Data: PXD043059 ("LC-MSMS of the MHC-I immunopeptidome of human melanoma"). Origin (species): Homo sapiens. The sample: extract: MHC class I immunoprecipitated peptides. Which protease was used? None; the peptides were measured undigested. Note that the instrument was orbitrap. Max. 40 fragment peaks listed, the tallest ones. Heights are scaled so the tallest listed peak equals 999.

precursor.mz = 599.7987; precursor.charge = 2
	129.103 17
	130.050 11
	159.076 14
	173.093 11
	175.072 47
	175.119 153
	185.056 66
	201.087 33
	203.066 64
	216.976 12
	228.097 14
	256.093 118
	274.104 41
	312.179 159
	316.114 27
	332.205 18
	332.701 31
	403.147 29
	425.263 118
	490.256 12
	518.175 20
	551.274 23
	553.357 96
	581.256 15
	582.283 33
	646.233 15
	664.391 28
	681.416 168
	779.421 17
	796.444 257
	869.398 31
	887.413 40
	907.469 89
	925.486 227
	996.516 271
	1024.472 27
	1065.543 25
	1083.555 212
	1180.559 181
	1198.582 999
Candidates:
  DSAEDQKIHR (probable, 90%)
Mods: none
Calculated mass: 1197.5738 Da
Explained intensity: 91%
Bonds covered: 9 of 9
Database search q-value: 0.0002
From protein: CUE domain-containing protein 2 (CUEDC2, Q9H467)
Species: Homo sapiens
Observed mass: 1197.583 Da
Order taken from the database: none
Peak identities: 175.119 = y1, 312.179 = y2, 425.263 = y3, 553.357 = y4, 681.416 = y5, 796.444 = y6, 925.486 = y7, 996.516 = y8, 1083.555 = y9, 203.066 = b2, 274.104 = b3, 403.147 = b4, 518.175 = b5, 646.233 = b6, 887.413 = b8, 1024.472 = b9, 664.391 = y5-NH3, 332.701 = y5-NH3++, 779.421 = y6-NH3, 907.469 = y7-H2O, 490.256 = y8-NH3++, 1065.543 = y9-H2O, 185.056 = b2-H2O, 256.093 = b3-H2O, 869.398 = b8-H2O, 175.072 = a2, 1198.582 = precursor, 159.076 = int. SA, 173.093 = int. AE-CO, 201.087 = int. AE, 316.114 = int. AED